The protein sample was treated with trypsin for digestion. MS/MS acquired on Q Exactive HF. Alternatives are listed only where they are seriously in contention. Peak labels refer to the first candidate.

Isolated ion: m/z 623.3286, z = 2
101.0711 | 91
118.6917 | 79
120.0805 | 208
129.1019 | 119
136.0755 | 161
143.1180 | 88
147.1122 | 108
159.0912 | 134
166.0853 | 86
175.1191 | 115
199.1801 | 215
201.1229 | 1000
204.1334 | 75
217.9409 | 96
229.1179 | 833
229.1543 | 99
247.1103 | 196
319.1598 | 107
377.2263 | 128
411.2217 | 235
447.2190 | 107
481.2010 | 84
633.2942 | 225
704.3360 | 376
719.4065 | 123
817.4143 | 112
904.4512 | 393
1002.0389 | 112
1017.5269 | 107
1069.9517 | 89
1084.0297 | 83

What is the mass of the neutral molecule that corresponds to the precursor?
(m/z − 1.00728) × 2 = 1244.643 Da.

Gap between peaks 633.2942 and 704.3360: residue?
Observed 71.0418, residue mass 71.0371, matched to alanine (A).

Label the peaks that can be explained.
101.0711,imm(Q)
129.1019,y(1)-H2O
147.1122,y(1)
159.0912,imm(W)
201.1229,a(2)
204.1334,y(2)
229.1179,b(2)
319.1598,y(3)
411.2217,b(4)-H2O
447.2190,y(4)
633.2942,y(5)
704.3360,y(6)
817.4143,y(7)
904.4512,y(8)
1017.5269,y(9)

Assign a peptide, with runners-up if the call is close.
DLLSIAWQDGK
Confidence in the match: 99%

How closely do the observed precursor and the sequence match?
m/z calculated: 623.3273. Resulting error: +2.0 ppm.

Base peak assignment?
At m/z 201.1229: a(2), corresponding to the first 2 residues (DL), charge 1+, minus CO.

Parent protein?
trimethyllysine dioxygenase (LOC116301523, A0A6P8II30, Actinia tenebrosa), residues 26 to 36 (other genes whose proteins hold it: 1).

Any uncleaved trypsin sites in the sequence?
No, none.